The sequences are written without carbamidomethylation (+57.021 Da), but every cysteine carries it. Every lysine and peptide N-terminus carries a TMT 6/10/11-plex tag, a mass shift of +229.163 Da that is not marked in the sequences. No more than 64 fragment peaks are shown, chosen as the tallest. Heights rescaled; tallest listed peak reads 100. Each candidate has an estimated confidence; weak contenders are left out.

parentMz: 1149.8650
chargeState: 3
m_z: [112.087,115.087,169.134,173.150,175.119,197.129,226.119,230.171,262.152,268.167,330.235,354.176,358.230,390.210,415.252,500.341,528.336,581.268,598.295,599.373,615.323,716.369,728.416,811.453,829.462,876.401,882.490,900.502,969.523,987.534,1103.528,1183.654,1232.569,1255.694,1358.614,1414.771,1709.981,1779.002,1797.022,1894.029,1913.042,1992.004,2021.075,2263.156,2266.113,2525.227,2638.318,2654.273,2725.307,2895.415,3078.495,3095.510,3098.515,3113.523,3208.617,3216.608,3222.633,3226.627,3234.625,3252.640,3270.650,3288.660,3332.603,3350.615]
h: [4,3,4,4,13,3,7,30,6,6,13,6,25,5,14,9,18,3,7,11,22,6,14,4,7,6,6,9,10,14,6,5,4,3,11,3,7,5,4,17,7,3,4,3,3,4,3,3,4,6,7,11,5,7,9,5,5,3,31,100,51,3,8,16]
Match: QGLAETASPVAVSLRS[+79.9663]DGS[+79.9663]ENLCTPQQSR - moderate, 70%; else QGLAETASPVAVS[+79.9663]LRSDGS[+79.9663]ENLCTPQQSR - very low, 25%
From protein: Pericentriolar material 1 protein (PCM1, Q15154)
Location: 854-882
Organism: Homo sapiens
Observed mass: 3446.573 Da
Ions assigned, taking the likeliest candidate: [(112.087, "imm. R-NH3"), (169.134, "int. PV-CO"), (175.119, "y1"), (197.129, "int. PV"), (226.119, "int. PQ"), (230.171, "whole tag"), (262.152, "y2"), (268.167, "int. PVA"), (330.235, "a1"), (354.176, "int. PQQ"), (358.230, "b1"), (390.210, "y3"), (415.252, "b2"), (500.341, "a3"), (528.336, "b3"), (598.295, "y5-NH3"), (599.373, "b4"), (615.323, "y5"), (716.369, "y6"), (728.416, "b5"), (811.453, "b6-H2O"), (829.462, "b6"), (876.401, "y7"), (882.490, "b7-H2O"), (900.502, "b7"), (969.523, "b8-H2O"), (987.534, "b8"), (1103.528, "y9"), (1183.654, "b10"), (1232.569, "y10"), (1358.614, "y12-H3PO4"), (1709.981, "b15"), (1779.002, "b16-H3PO4"), (1894.029, "b17-H3PO4"), (1992.004, "b17")]

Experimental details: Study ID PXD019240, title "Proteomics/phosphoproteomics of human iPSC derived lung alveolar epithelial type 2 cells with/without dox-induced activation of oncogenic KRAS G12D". organism=Homo sapiens. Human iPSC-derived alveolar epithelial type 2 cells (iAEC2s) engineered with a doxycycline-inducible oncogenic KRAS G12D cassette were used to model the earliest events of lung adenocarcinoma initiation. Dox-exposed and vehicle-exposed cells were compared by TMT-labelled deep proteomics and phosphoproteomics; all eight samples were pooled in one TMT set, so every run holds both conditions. Experimental condition: strain: iPSC line with NKX2-1 GFP and SFTPC tdTomato reporters; material: iPSC-derived alveolar epithelial type 2 cells; genotype: doxycycline-inducible KRAS G12D in AAVS1; extract: phosphopeptide enrichment; tmt mix: doxycycline vs vehicle. The sample was digested using trypsin. Acquisition instrument: Q Exactive HF-X. The peak lists were processed by MaxQuant, which moves fragments of known charge to their 1+ m/z.